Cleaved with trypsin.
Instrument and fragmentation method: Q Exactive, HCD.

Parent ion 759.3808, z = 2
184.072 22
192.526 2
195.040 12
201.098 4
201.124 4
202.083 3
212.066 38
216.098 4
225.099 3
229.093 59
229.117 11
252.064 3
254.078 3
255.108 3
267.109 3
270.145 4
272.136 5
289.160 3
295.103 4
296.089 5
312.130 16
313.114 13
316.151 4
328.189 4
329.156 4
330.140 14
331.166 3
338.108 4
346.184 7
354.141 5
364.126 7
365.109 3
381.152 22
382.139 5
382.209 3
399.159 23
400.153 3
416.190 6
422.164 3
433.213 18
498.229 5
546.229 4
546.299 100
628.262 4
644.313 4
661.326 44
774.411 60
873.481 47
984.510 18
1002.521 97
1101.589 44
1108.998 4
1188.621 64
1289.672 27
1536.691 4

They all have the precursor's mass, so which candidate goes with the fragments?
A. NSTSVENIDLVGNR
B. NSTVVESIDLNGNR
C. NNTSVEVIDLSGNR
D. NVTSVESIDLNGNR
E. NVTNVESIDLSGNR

Option C, NNTSVEVIDLSGNR. Per candidate, the matched b and y ions number 3 for A, 3 for B, 13 for C, 2 for D and 6 for E.

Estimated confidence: 0.99
Fragment matches:
201.098 → a2+
201.124 → internal LS
212.066 → b2-NH3+
216.098 → internal NT
229.093 → b2+
229.117 → internal VE
272.136 → y2-NH3+
289.160 → y2+
312.130 → b3-H2O+
313.114 → b3-NH3+
316.151 → internal SVE
328.189 → internal VEV
329.156 → y3-NH3+
330.140 → b3+
346.184 → y3+
399.159 → b4-H2O+
416.190 → y4-NH3+
433.213 → y4+
498.229 → b5-H2O+
546.299 → y5+
628.262 → b6-NH3+
661.326 → y6+
774.411 → y7+
873.481 → y8+
984.510 → y9-H2O+
1002.521 → y9+
1101.589 → y10+
1188.621 → y11+
1289.672 → y12+